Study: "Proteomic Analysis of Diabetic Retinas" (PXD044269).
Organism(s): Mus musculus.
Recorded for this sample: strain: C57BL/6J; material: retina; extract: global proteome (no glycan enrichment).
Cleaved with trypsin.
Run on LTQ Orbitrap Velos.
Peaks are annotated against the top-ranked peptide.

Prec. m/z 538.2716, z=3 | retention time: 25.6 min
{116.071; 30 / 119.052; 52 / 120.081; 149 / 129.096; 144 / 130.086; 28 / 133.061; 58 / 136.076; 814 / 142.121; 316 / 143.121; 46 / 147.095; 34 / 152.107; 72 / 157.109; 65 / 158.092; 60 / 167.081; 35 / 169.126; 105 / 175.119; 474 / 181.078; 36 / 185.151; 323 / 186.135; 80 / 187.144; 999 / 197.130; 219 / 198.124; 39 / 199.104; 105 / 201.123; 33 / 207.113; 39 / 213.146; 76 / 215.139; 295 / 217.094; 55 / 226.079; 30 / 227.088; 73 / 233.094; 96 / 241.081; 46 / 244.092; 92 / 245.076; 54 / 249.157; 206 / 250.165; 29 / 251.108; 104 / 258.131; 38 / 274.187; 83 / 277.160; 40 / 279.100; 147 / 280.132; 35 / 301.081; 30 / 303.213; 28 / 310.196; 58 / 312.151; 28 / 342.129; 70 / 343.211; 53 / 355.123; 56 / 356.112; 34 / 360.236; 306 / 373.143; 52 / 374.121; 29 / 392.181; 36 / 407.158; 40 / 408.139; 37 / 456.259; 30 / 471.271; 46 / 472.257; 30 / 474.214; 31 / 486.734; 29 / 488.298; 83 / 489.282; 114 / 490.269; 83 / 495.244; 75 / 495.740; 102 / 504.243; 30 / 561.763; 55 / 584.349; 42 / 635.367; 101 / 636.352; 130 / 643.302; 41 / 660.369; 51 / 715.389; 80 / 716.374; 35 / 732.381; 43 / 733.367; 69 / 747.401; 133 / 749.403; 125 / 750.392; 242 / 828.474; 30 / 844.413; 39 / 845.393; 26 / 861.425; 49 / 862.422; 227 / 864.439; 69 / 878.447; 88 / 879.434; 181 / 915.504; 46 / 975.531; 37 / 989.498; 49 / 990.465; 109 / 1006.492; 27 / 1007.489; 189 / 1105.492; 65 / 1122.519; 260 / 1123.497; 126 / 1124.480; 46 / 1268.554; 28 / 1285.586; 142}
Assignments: 120.081 = F immonium, 136.076 = Y immonium, 157.109 = y1-18, 158.092 = y1-17, 175.119 = y1, 187.144 = a2, 197.130 = b2-18, 215.139 = b2, 244.092 = internal DQ, 279.100 = internal YD, 303.213 = y2, 343.211 = y3-17, 360.236 = y3, 392.181 = internal IYD, 407.158 = internal YDQ, 471.271 = y4-18, 472.257 = y4-17, 489.282 = y4, 495.244 = y8-18(2+), 495.740 = y8-17(2+), 504.243 = y8(2+), 561.763 = y9(2+), 636.352 = y5, 643.302 = y10(2+), 716.374 = b6-18, 733.367 = y6-17, 750.392 = y6, 845.393 = b7-18, 861.425 = y7-18, 879.434 = y7, 990.465 = y8-17, 1007.489 = y8, 1105.492 = y9-17, 1122.519 = y9, 1268.554 = y10-17, 1285.586 = y10
First choice: ITIYDQENFQ[Deamidated]GKR (confidence 0.65); alternatively ITIYDQEN[Deamidated]FQGKR (confidence 0.30)
The fragments leave the site open.